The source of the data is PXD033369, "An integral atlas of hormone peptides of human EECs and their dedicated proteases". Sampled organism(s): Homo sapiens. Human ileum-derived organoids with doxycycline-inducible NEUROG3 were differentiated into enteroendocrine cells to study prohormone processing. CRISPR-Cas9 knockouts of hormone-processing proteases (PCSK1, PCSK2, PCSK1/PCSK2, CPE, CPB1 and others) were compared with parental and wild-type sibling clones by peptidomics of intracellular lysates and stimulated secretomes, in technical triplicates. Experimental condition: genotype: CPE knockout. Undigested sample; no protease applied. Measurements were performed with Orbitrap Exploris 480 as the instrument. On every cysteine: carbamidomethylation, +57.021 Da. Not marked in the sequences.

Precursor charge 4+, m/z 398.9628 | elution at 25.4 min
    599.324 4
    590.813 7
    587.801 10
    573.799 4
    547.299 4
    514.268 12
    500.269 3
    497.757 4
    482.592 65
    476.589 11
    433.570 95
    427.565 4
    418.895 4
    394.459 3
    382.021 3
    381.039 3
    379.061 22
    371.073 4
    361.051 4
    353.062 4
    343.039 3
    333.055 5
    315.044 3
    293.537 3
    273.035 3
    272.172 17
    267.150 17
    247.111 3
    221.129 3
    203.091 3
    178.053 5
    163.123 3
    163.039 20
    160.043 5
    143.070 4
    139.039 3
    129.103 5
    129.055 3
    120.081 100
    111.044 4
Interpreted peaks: immonium F (120.081) | a2 (267.150) | y2 (272.172) | prec-18^4+ (394.459) | y12^3+ (433.570) | y13^3+ (482.592) | y9-17^2+ (497.757) | y10-17^2+ (547.299) | b11-18^2+ (587.801) | y11-17^2+ (590.813) | y11^2+ (599.324)
Best candidate: FFTSVSRPGRGEPR (good, 85%)
Modifications: none
Monoisotopic mass: 1591.8219 Da
Share of listed intensity explained: 68%
Backbone bonds with an ion: 4 of 13
Protein match: HLA class I histocompatibility antigen, A alpha chain (HLA-A, P04439)
Organism: Homo sapiens
Precursor neutral mass: 1591.822 Da